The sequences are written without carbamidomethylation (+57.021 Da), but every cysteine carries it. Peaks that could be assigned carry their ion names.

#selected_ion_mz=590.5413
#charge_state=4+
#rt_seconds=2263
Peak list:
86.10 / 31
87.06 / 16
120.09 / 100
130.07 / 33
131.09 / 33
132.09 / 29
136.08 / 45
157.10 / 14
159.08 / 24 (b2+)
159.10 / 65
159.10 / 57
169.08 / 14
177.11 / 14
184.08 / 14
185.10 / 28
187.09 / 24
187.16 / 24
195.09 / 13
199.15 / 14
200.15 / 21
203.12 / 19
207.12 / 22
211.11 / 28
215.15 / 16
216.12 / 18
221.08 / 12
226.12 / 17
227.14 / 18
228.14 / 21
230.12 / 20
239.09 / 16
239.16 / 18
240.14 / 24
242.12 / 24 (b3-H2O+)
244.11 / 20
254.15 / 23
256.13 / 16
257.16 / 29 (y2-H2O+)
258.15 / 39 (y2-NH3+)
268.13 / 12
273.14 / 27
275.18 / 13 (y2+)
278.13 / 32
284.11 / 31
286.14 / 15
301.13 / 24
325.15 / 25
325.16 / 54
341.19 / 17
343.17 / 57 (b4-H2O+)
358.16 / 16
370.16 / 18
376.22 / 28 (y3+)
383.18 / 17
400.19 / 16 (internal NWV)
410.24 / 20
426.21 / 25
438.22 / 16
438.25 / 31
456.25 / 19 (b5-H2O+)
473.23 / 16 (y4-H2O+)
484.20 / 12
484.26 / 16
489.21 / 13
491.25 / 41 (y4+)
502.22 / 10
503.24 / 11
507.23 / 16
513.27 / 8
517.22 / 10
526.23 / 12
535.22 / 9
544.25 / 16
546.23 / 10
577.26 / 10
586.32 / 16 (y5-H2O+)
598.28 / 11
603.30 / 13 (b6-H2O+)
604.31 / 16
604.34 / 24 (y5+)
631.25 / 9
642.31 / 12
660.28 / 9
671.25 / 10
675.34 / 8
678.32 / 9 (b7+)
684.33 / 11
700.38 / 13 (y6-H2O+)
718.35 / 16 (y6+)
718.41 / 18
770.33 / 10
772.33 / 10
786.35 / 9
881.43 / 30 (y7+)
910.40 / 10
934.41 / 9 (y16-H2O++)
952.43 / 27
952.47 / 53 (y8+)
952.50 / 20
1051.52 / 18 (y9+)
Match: SATTLFGSGWNWVAYNLDTQK (confidence 99%)
PTMs: none
Mass error: +3.4 ppm
Backbone bonds with an ion: 10 of 20
Observed mass: 2358.136 Da
Order not shown by the fragments: S1-A2, T3-G7, S8-W12, Q20-K21

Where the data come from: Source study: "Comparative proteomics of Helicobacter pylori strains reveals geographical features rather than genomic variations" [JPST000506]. Sample conditions: organism: Helicobacter pylori. The digest was prepared with trypsin.